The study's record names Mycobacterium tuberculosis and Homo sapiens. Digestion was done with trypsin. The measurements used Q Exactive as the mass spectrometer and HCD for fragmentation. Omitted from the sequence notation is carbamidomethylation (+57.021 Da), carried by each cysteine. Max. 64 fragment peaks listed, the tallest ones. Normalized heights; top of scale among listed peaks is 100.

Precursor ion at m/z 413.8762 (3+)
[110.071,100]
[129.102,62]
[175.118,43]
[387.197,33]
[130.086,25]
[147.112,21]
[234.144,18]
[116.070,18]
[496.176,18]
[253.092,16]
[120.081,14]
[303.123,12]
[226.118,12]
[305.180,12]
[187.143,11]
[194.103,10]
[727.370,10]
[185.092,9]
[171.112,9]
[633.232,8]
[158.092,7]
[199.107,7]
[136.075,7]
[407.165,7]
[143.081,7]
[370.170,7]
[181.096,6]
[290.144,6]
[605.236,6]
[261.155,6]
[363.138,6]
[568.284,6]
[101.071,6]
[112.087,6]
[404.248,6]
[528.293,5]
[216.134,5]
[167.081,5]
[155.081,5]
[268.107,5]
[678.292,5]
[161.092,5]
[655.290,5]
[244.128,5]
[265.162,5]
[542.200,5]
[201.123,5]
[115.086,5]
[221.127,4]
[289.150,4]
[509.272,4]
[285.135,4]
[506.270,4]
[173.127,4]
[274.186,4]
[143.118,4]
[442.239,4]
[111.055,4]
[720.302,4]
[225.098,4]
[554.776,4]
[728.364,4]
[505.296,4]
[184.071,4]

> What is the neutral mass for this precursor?
The neutral mass is 1238.607 Da, from (m/z − 1.00728) × 3.

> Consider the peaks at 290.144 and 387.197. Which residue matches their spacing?
The gap comes to 97.053. The residue that fits is proline (P), residue mass 97.053.

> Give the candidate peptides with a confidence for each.
NNQRPSGVPDR (secure)

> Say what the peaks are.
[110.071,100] none
[129.102,62] none
[175.118,43] y1
[387.197,33] y3
[130.086,25] none
[147.112,21] none
[234.144,18] none
[116.070,18] none
[496.176,18] none
[253.092,16] none
[120.081,14] none
[303.123,12] none
[226.118,12] none
[305.180,12] none
[187.143,11] none
[194.103,10] y3 2+
[727.370,10] y7
[185.092,9] none
[171.112,9] none
[633.232,8] none
[158.092,7] y1-NH3
[199.107,7] none
[136.075,7] none
[407.165,7] none
[143.081,7] none
[370.170,7] y3-NH3
[181.096,6] none
[290.144,6] y2
[605.236,6] none
[261.155,6] none
[363.138,6] none
[568.284,6] none
[101.071,6] immonium Q
[112.087,6] immonium R-NH3
[404.248,6] none
[528.293,5] none
[216.134,5] none
[167.081,5] none
[155.081,5] none
[268.107,5] none
[678.292,5] none
[161.092,5] none
[655.290,5] none
[244.128,5] none
[265.162,5] none
[542.200,5] none
[201.123,5] none
[115.086,5] none
[221.127,4] none
[289.150,4] none
[509.272,4] none
[285.135,4] none
[506.270,4] y9 2+
[173.127,4] none
[274.186,4] none
[143.118,4] none
[442.239,4] y8 2+
[111.055,4] none
[720.302,4] none
[225.098,4] none
[554.776,4] y10-NH3 2+
[728.364,4] none
[505.296,4] none
[184.071,4] none

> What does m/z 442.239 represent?
That peak, m/z 442.239, is y8 2+: the last 8 residues (RPSGVPDR), charge 2+.

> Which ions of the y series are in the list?
y1, y2, y3, y7, y8 and y9.

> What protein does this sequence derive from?
Immunoglobulin lambda variable 1-44 (IGLV1-44, P01699, Homo sapiens), residues 71 to 81; number of other genes with the same peptide: 1.